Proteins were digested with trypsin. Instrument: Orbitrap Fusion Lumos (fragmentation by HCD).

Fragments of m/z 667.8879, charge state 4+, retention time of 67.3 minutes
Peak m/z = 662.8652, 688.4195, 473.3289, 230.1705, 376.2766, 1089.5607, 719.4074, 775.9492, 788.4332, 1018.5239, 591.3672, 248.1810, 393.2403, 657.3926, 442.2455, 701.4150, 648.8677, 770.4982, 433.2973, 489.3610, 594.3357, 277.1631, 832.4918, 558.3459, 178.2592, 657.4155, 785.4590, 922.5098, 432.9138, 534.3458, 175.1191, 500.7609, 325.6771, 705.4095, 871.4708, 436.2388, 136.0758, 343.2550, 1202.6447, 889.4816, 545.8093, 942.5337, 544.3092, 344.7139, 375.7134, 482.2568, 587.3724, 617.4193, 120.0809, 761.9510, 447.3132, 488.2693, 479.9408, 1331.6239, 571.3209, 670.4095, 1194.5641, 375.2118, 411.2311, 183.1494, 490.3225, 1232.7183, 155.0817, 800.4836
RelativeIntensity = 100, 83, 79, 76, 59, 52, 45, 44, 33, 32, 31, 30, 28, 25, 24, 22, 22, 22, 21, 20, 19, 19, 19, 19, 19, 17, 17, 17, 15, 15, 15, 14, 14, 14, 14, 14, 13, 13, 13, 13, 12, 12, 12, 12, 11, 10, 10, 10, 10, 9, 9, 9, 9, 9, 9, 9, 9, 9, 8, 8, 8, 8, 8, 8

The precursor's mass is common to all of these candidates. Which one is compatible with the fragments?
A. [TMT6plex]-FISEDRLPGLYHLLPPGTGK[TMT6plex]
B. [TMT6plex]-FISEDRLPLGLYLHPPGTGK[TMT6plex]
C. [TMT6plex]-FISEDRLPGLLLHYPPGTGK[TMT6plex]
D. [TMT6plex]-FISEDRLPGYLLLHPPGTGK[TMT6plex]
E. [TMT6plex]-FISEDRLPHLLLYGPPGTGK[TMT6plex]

[TMT6plex]-FISEDRLPHLLLYGPPGTGK[TMT6plex], labeled E.

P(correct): 98%
Assignments: immonium F = 120.0809 | immonium Y = 136.0758 | internal GP = 155.0817 | cleaved tag = 230.1705 | y5^2 = 344.7139 | y1 = 376.2766 | y6^2 = 393.2403 | y2 = 433.2973 | b9^3 = 442.2455 | b10^3 = 479.9408 | b2 = 490.3225 | y3 = 534.3458 | b7^2 = 545.8093 | y4 = 591.3672 | b8^2 = 594.3357 | b9^2 = 662.8652 | y5-18 = 670.4095 | y5 = 688.4195 | b10^2 = 719.4074 | b11^2 = 775.9492 | b12^2 = 832.4918 | b14^2 = 942.5337